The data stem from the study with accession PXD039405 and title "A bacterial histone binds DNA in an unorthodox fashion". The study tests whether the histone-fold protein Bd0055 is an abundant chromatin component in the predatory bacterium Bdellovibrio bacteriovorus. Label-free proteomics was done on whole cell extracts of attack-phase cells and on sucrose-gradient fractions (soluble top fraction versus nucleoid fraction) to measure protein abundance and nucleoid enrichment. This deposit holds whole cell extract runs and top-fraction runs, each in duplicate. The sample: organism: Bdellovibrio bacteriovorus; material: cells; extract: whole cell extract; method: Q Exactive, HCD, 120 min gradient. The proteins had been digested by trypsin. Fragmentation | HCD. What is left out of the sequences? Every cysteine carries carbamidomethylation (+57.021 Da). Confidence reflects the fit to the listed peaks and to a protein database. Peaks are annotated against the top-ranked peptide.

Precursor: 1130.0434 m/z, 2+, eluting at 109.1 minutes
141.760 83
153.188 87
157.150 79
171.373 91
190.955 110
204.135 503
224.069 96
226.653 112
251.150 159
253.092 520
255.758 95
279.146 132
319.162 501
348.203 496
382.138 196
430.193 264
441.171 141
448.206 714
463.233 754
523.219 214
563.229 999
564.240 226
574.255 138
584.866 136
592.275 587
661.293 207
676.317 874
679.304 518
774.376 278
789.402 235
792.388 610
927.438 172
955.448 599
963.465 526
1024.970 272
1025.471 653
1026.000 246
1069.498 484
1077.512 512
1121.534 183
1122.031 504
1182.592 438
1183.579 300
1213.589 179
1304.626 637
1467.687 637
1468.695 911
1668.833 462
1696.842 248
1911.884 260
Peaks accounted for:
204.135,y2
319.162,y3
448.206,y4
563.229,y5
676.317,y6
789.402,y7
963.465,y9
1077.512,y10
1304.626,y12
1467.687,y13
1911.884,y17
1024.970,y18(2+)
348.203,b3
463.233,b4
592.275,b5
679.304,b6
792.388,b7
955.448,b8
1069.498,b9
1182.592,b10
1696.842,b15
430.193,y4-H2O
574.255,b5-H2O
661.293,b6-H2O
774.376,b7-H2O
1121.534,parent-NH3(2+)
251.150,internal LH
253.092,internal HD
382.138,internal HDE
1025.471,y18(2+)+i
1468.695,y13+i
Plausible peptides:
1. PLHDESIYNLNSSLLDEDGK: 0.99
PTMs: none
Elemental formula: C97H151N25O37
Error: +0.9 ppm
Intensity explained: 81%
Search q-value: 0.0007
Source protein: Signale peptide (B9G79_06280, A0A1Z3N714)
Precursor neutral mass: 2258.072 Da